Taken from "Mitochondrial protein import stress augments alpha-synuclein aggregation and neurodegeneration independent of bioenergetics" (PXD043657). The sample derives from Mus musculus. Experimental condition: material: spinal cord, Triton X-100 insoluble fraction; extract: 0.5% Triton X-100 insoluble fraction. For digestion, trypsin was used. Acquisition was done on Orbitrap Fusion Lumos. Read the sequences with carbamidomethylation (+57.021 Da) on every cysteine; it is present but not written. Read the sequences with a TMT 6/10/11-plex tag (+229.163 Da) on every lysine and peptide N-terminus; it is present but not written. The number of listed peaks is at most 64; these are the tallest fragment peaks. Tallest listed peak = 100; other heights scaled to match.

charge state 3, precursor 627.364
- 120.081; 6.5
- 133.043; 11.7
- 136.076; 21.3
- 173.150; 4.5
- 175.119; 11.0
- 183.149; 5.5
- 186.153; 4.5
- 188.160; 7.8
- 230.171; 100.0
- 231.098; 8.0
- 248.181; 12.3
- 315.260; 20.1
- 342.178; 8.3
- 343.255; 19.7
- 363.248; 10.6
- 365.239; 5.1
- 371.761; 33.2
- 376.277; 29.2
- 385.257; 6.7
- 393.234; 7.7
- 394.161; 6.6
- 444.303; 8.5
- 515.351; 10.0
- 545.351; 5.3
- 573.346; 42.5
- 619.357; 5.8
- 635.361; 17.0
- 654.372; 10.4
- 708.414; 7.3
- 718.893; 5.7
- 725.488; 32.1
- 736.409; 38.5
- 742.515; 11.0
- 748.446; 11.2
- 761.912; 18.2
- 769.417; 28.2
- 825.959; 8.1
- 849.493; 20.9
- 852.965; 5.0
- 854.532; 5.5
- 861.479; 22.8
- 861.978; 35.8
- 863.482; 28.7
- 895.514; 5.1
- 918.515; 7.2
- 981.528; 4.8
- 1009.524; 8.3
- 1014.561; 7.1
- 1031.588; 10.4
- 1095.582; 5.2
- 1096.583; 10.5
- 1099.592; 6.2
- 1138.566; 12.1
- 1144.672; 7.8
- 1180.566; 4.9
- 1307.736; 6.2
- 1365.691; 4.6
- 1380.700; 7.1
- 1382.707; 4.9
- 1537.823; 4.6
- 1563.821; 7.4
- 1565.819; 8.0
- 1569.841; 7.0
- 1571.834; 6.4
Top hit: ITEYLCEPLRK - 99%
Monoisotopic mass: 1879.0643 Da
Intensity explained: 63%
Cleavages seen: 8 of 10
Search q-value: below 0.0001
Labelled peaks:
- 120.081; 6.5 <unassigned>
- 133.043; 11.7 <C(cam) immonium>
- 136.076; 21.3 <Y immonium>
- 173.150; 4.5 <unassigned>
- 175.119; 11.0 <unassigned>
- 183.149; 5.5 <unassigned>
- 186.153; 4.5 <unassigned>
- 188.160; 7.8 <unassigned>
- 230.171; 100.0 <tag ion>
- 231.098; 8.0 <int(TE)>
- 248.181; 12.3 <unassigned>
- 315.260; 20.1 <a1>
- 342.178; 8.3 <unassigned>
- 343.255; 19.7 <b1>
- 363.248; 10.6 <y4-17^2>
- 365.239; 5.1 <unassigned>
- 371.761; 33.2 <y4^2>
- 376.277; 29.2 <y1>
- 385.257; 6.7 <unassigned>
- 393.234; 7.7 <unassigned>
- 394.161; 6.6 <int(TEY)>
- 444.303; 8.5 <b2>
- 515.351; 10.0 <y2-17>
- 545.351; 5.3 <a3>
- 573.346; 42.5 <b3>
- 619.357; 5.8 <unassigned>
- 635.361; 17.0 <unassigned>
- 654.372; 10.4 <y8^2>
- 708.414; 7.3 <a4>
- 718.893; 5.7 <y9^2>
- 725.488; 32.1 <y4-17>
- 736.409; 38.5 <b4>
- 742.515; 11.0 <y4>
- 748.446; 11.2 <unassigned>
- 761.912; 18.2 <unassigned>
- 769.417; 28.2 <y10^2>
- 825.959; 8.1 <unassigned>
- 849.493; 20.9 <b5>
- 852.965; 5.0 <unassigned>
- 854.532; 5.5 <y5-17>
- 861.479; 22.8 <unassigned>
- 861.978; 35.8 <unassigned>
- 863.482; 28.7 <unassigned>
- 895.514; 5.1 <unassigned>
- 918.515; 7.2 <unassigned>
- 981.528; 4.8 <a6>
- 1009.524; 8.3 <b6>
- 1014.561; 7.1 <y6-17>
- 1031.588; 10.4 <y6>
- 1095.582; 5.2 <unassigned>
- 1096.583; 10.5 <unassigned>
- 1099.592; 6.2 <unassigned>
- 1138.566; 12.1 <b7>
- 1144.672; 7.8 <y7>
- 1180.566; 4.9 <unassigned>
- 1307.736; 6.2 <y8>
- 1365.691; 4.6 <unassigned>
- 1380.700; 7.1 <unassigned>
- 1382.707; 4.9 <unassigned>
- 1537.823; 4.6 <y10>
- 1563.821; 7.4 <unassigned>
- 1565.819; 8.0 <unassigned>
- 1569.841; 7.0 <unassigned>
- 1571.834; 6.4 <unassigned>